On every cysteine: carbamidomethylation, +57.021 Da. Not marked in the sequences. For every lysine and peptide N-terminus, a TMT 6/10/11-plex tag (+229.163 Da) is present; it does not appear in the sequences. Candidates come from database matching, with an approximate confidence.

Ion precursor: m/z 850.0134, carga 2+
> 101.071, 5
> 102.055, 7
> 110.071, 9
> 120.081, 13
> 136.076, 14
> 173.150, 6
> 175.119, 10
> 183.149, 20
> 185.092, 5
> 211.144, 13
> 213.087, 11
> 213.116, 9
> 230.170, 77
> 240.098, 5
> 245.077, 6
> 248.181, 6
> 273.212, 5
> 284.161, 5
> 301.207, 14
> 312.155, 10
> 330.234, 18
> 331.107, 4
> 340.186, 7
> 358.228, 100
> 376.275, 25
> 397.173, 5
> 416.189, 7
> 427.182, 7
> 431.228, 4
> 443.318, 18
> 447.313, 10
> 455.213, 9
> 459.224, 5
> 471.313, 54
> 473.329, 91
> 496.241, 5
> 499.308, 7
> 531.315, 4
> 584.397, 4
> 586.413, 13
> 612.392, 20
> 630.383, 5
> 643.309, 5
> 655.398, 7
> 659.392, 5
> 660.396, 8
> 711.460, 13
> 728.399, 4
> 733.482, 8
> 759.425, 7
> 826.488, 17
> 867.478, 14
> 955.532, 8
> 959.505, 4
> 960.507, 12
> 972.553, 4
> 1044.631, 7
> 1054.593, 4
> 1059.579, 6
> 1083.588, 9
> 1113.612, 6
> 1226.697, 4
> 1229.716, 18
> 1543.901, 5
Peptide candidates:
- QIPSPDVFLPK (confidence 99%)
Modifications: only the fixed ones | Molecular formula: C75[13C]8H133N15[15N]2O20 | Calculated mass: 1698.0122 Da | Precursor mass error: +0.0 ppm | Bonds covered: 8 of 10 | Protein match: Plasma membrane calcium-transporting ATPase 4 (ATP2B4, P23634) | Location: 489-499
Assigned peaks: 101.071 (Q immonium), 120.081 (F immonium), 183.149 (int. IP-28), 185.092 (int. PS), 211.144 (int. IP), 213.087 (int. PD), 230.170 (tag ion), 312.155 (int. PDV), 330.234 (a1), 358.228 (b1), 376.275 (y1), 397.173 (int. PSPD), 443.318 (a2), 459.224 (int. PDVF), 471.313 (b2), 473.329 (y2), 496.241 (int. PSPDV), 586.413 (y3), 643.309 (int. PSPDVF), 655.398 (b4), 733.482 (y4), 867.478 (b6), 1044.631 (y7), 1113.612 (b8), 1226.697 (b9)

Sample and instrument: In terms of species, the sample is from Homo sapiens. Sample conditions: material: esophageal biopsy; multiplexed: Barrett's esophagus, paired adjacent normal and non-Barrett's control biopsies. The protease here was trypsin. The experiment used Q Exactive HF-X as its mass spectrometer. Note that fragments of known charge are reported as if singly charged.